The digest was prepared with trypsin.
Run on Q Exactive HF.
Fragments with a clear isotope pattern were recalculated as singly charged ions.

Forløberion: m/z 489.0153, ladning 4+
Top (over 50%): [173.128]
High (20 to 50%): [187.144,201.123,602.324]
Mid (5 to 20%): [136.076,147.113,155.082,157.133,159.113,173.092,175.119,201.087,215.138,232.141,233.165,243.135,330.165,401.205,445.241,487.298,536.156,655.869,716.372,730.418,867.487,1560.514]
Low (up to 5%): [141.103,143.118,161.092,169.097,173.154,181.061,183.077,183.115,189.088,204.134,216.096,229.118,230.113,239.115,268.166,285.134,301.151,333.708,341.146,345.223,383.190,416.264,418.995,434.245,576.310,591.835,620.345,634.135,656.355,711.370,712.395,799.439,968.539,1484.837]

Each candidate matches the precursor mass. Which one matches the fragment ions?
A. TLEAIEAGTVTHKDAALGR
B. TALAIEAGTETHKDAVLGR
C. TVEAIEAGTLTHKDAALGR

Result: C, TVEAIEAGTLTHKDAALGR.

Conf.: almost certain
Peaks accounted for: 175.119 -> y1, 232.141 -> y2, 345.223 -> y3, 416.264 -> y4, 487.298 -> y5, 602.324 -> y6, 730.418 -> y7, 867.487 -> y8, 434.245 -> y8++, 968.539 -> y9, 591.835 -> y11++, 620.345 -> y12++, 655.869 -> y13++, 201.123 -> b2, 330.165 -> b3, 401.205 -> b4, 711.370 -> y14-H2O++, 183.115 -> b2-H2O, 383.190 -> b4-H2O, 173.128 -> a2, 173.092 -> int(EA-CO), 183.077 -> int(EA-H2O), 187.144 -> int(TL-CO), 201.087 -> int(EA), 215.138 -> int(TL), 229.118 -> int(VE), 230.113 -> int(AGT), 239.115 -> int(TH), 243.135 -> int(IE)